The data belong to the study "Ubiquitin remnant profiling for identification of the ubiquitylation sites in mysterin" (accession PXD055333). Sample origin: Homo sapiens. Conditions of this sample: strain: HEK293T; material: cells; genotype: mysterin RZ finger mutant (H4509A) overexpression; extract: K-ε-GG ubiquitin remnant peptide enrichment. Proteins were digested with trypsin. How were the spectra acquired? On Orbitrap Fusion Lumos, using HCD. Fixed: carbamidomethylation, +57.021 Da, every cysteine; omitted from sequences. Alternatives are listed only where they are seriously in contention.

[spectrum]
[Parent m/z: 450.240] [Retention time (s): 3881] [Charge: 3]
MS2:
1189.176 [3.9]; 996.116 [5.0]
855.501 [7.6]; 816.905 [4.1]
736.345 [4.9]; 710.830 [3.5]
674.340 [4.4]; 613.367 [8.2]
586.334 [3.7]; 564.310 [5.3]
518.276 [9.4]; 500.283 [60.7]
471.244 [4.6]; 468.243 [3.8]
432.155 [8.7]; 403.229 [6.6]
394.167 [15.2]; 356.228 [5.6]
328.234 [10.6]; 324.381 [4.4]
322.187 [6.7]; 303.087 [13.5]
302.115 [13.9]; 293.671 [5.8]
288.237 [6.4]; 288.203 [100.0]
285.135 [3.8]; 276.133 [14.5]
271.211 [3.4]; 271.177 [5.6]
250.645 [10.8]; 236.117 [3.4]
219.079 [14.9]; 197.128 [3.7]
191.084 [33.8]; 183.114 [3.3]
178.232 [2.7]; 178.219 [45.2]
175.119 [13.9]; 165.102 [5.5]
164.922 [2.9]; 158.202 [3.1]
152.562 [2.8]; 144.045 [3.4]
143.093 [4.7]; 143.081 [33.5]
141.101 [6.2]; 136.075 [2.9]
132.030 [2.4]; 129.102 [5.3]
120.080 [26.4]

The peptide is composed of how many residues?
Residue count: 10.

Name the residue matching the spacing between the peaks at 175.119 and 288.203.
The distance between the peaks is 113.084, which fits the residue mass of leucine or isoleucine (L/I), 113.084.

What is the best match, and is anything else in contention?
SMFQK(gg)LPDIR (99%)

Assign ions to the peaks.
175.119 (y1), 288.203 (y2), 403.229 (y3), 500.283 (y4), 250.645 (y4(2+)), 613.367 (y5), 855.501 (y6), 219.079 (b2), 736.345 (b5), 271.177 (y2-NH3), 191.084 (a2), 276.133 (internal-FQ), 328.234 (internal-K(gg)L-CO), 356.228 (internal-K(gg)L), 120.080 (immonium F)

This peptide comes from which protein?
DNA polymerase alpha subunit B (POLA2, Q14181), residues 208 to 217.